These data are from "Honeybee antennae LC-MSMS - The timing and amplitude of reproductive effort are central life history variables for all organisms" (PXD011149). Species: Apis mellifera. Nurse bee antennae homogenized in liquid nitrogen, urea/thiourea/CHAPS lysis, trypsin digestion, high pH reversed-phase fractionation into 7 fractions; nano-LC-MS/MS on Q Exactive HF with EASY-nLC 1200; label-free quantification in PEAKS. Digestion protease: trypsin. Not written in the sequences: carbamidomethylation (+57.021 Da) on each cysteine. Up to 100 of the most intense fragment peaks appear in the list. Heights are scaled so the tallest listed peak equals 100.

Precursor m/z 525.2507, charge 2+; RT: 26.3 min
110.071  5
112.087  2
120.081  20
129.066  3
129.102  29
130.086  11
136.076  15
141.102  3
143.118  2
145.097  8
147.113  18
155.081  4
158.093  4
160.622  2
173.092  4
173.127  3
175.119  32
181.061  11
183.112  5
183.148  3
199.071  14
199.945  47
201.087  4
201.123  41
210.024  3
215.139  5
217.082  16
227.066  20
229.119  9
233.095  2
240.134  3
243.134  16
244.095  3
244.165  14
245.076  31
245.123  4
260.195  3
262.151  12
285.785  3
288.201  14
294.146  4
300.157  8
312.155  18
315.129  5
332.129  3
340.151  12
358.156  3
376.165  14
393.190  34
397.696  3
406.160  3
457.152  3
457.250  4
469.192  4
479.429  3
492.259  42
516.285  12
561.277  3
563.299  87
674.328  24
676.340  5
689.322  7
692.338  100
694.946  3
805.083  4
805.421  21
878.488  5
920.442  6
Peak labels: [(175.119, "y1 +R"), (262.151, "y2 +S"), (393.190, "y3 +M"), (492.259, "y4 +V"), (563.299, "y5 +A"), (692.338, "y6 +E"), (805.421, "y7 +I"), (920.442, "y8 +D"), (245.076, "b2 +ED"), (358.156, "b3 +I"), (158.093, "y1-17"), (245.123, "y2-17"), (376.165, "y3-17"), (674.328, "y6-18"), (227.066, "b2-18"), (340.151, "b3-18"), (469.192, "b4-18"), (217.082, "a2"), (173.092, "int. EA-28"), (201.087, "int. EA"), (201.123, "int. DI-28"), (215.139, "int. IE-28"), (229.119, "int. DI"), (243.134, "int. IE"), (300.157, "int. EAV"), (112.087, "immonium R-17")]
Match: EDIEAVMSR
ID confidence: secure
Protein: Coatomer subunit beta (LOC725057, A0A7M7MM85) | Stretches of unproven order: none